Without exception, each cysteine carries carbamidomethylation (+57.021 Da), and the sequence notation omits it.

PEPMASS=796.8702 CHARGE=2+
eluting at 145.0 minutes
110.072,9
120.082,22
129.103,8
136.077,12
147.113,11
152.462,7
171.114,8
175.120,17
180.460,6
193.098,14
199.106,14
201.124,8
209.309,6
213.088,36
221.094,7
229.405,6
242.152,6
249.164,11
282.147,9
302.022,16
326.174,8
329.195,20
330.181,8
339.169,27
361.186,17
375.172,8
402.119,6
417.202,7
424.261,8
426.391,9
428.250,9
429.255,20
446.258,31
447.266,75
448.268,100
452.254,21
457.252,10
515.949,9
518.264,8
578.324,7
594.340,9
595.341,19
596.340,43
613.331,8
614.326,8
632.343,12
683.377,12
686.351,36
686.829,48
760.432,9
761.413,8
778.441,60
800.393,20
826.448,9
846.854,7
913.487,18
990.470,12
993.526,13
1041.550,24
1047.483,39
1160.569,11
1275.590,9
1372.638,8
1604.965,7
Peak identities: y1 at 175.120, y3 at 361.186, y6 at 686.351, y7 at 800.393, y8 at 990.470, y9 at 1047.483, y10 at 1160.569, y11 at 1275.590, y12 at 1372.638, y12²⁺ at 686.829, b2 at 221.094, a2 at 193.098, int(PDI) at 326.174, imm. Y at 136.077
Proposed peptide: GYPDIGW(+3.99)NPVEGER (0.90)
Formula: C70H101N19O24
Precursor mass error: -0.5 ppm
Matched intensity: 24%
Bond coverage: 9 of 13
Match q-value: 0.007
From protein: Ryanodine receptor 2 (RYR2, Q92736)
Neutral mass: 1591.726 Da

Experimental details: Sample organism: Homo sapiens. Experimental condition: run type: pooled QC; method: Q Exactive HF-X, label-free data-dependent acquisition, unfractionated. Proteolysis: trypsin. Precursor fragmentation: HCD.